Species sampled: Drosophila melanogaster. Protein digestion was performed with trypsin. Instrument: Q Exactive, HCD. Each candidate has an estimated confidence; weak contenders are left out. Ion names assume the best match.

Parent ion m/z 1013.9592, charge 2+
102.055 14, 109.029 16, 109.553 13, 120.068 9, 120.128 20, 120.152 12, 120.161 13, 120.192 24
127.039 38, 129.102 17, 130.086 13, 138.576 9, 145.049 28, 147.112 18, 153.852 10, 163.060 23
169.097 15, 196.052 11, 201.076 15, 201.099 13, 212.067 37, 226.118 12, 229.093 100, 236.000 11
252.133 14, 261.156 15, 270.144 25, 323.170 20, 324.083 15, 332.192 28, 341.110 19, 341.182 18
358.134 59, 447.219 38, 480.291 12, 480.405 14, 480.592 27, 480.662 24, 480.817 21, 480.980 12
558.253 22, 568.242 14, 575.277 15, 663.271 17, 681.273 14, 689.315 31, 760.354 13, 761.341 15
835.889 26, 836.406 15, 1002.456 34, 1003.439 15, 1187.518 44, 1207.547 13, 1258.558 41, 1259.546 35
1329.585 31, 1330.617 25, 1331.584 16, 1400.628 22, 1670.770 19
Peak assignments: 102.055 = E immonium, 129.102 = y(1)-18, 130.086 = y(1)-17, 147.112 = y(1), 169.097 = PA internal, 201.099 = a(2), 212.067 = b(2)-17, 229.093 = b(2), 252.133 = PAT-18 internal, 261.156 = y(2), 270.144 = PAT internal, 332.192 = y(3), 341.110 = b(3)-17, 341.182 = PATA internal, 358.134 = b(3), 447.219 = y(4), 558.253 = y(5)-17, 575.277 = y(5), 681.273 = b(7)-17, 689.315 = y(6), 760.354 = y(7), 1002.456 = y(9), 1187.518 = y(11), 1258.558 = y(12), 1400.628 = y(14)
Peptide: NNEPATAAAGQNQANQN[Deamidated]ANK
Probability correct: 0.98
Elemental formula: C79H127N29O34 | Mass error: -3.0 ppm | Share of listed intensity explained: 51% | Cleavages seen: 13 of 19 | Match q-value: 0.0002 | Order not fixed by the main ion series: P4-T6, G10-Q11, N12-Q13